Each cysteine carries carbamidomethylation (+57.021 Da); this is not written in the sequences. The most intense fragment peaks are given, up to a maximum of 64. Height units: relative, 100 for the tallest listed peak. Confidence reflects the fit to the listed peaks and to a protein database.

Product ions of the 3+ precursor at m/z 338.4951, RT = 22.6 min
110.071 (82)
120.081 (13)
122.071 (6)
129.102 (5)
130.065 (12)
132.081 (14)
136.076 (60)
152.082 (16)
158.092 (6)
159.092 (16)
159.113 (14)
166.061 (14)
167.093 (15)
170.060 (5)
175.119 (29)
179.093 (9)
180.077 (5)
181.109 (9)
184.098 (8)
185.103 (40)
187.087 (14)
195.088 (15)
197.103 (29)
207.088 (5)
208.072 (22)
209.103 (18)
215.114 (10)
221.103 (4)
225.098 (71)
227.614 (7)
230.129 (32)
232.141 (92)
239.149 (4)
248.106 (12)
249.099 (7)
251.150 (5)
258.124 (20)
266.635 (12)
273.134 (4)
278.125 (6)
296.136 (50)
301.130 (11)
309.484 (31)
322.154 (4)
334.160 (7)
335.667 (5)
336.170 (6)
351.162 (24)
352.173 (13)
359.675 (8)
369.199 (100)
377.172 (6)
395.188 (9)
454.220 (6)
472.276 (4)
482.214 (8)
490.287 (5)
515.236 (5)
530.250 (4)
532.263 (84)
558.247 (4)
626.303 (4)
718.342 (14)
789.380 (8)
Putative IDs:
* SHAWYHGR: 0.99
Elemental formula: C46H60N16O11 | Monoisotopic mass: 1012.4627 Da | Error: +0.7 ppm | Share of listed intensity explained: 76%
Fragment ions: {"369.199": "y3+", "232.141": "y2+", "532.263": "y4+", "110.071": "H immonium", "225.098": "b2+", "136.076": "Y immonium", "296.136": "b3+", "185.103": "y3++", "309.484": "y7+++", "175.119": "y1+", "197.103": "a2+", "351.162": "y5-NH3++", "258.124": "y4-NH3++", "209.103": "internal HA", "159.092": "W immonium", "195.088": "internal HG", "167.093": "internal HG-CO", "718.342": "y5+", "352.173": "y3-NH3+", "266.635": "y4++", "301.130": "internal YH", "215.114": "y2-NH3+", "181.109": "internal HA-CO", "359.675": "y5++", "789.380": "y6+", "482.214": "b4+", "158.092": "y1-NH3+", "454.220": "a4+", "278.125": "b3-H2O+", "207.088": "b2-H2O+", "515.236": "y4-NH3+", "558.247": "internal HAWY", "273.134": "internal YH-CO"}

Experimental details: Source species: Homo sapiens. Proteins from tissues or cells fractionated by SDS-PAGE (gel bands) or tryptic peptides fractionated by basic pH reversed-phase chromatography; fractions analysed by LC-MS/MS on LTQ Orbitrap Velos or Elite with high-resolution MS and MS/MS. Conditions of this sample: clinical group: histologically normal; time: adult; material: frontal cortex; extract: basic reversed-phase peptide fractionation; method: basic reversed-phase fractionation, LTQ Orbitrap Elite; fraction: 07. The proteins were cleaved with trypsin. Which fragmentation method? HCD.